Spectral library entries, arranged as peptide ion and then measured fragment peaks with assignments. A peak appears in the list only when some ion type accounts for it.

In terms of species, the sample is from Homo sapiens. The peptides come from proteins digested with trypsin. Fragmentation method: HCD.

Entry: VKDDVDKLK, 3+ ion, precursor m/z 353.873
mz[129.102]=100 <y1-18>
mz[130.087]=8 <y1-17>
mz[147.112]=19 <y1>
mz[228.170]=4 <b2>
mz[244.128]=7 <int KD>
mz[260.197]=7 <y2>
mz[301.696]=5 <y5^2>
mz[357.214]=5 <int DKL>
mz[388.292]=6 <y3>
mz[416.726]=5 <y7^2>
mz[458.224]=18 <b4>
mz[472.260]=15 <y8-17^2>
mz[480.770]=24 <y8^2>
mz[503.318]=26 <y4>
mz[602.386]=6 <y5>
mz[717.416]=6 <y6>
mz[832.436]=7 <y7>
Probability: 99%